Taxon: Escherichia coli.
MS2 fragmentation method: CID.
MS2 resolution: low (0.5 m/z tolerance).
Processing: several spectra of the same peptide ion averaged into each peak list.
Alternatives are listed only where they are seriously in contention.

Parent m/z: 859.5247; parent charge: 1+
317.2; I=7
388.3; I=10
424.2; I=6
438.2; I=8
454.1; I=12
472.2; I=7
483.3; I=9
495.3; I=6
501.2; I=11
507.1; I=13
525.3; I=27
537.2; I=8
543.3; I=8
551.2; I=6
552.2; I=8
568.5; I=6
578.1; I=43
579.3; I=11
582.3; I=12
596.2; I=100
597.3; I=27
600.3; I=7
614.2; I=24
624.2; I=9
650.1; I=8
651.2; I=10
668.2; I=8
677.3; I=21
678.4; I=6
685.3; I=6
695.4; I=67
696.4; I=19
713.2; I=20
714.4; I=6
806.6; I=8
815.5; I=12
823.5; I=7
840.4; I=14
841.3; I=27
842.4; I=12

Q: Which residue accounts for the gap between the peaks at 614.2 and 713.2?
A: A residue mass of 99.1, that of valine (V), matches the observed gap of 99.0.

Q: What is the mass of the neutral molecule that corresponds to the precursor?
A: The calculation (m/z − 1.00728) × 1 returns 858.517 Da.

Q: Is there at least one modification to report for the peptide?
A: No modifications to list.

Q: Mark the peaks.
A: y4 (388.3); y5 +L (501.2); y6 +V (600.3); b7 (614.2); b8 +V (713.2); b5-H2O (454.1); b6-H2O (525.3); b7-H2O (596.2); b8-H2O (695.4); precursor-H2O (841.3); b7-H2O 13C (597.3); b8-H2O 13C (696.4)

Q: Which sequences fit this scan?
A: TGTVLAAVK 99%

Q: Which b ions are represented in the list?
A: b7 and b8.

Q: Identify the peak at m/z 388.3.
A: The signal at m/z 388.3 is annotated y4: the last 4 residues (AAVK), charge 1+.

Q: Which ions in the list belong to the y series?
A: y4, y5 and y6.

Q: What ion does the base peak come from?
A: The peak at m/z 596.2 is the ion b7-H2O, which here means the first 7 residues (TGTVLAA), charge 1+ after loss of water.